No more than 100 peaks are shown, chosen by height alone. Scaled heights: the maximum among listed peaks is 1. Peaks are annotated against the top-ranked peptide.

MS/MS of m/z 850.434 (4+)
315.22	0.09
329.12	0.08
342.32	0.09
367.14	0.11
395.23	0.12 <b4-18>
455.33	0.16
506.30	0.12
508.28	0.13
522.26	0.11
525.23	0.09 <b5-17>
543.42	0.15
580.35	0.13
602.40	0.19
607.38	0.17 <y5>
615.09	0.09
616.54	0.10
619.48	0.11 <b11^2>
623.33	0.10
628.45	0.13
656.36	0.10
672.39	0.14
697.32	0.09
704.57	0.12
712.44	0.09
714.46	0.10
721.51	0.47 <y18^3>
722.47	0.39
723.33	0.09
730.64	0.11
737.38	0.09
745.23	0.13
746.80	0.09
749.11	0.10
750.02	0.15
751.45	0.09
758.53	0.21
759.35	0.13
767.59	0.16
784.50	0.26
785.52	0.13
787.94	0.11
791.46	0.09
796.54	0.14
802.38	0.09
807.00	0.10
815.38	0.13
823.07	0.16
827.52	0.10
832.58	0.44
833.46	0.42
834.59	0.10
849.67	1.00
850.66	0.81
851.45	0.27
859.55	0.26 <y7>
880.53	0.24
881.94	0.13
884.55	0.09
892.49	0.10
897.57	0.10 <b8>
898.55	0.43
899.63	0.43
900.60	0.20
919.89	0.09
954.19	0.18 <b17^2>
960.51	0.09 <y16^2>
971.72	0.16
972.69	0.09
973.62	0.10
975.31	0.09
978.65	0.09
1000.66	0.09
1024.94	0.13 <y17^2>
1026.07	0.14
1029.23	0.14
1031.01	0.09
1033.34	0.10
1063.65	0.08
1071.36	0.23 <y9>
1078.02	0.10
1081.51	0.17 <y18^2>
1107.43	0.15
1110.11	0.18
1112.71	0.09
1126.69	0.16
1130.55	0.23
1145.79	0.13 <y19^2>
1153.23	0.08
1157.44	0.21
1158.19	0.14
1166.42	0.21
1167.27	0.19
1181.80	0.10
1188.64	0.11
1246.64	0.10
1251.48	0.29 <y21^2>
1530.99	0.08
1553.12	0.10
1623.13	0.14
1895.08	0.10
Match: LKNGEQLNPDQLEAVEKYEEVLHN(+0.98)LEFAK
ID confidence: likely, 70%
Next best: none

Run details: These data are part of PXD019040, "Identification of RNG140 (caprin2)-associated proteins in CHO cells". Species sampled: Rattus norvegicus. Sample conditions: strain: CHO; material: cells; genotype: stable expression of RNG140-GFP; treatment: anti-GFP immunoprecipitation; extract: immunoprecipitate, in-gel trypsin digest. Peptides were produced with trypsin as the protease. The instrument used was LTQ Orbitrap Elite. MS2 resolution: low (0.5 m/z tolerance).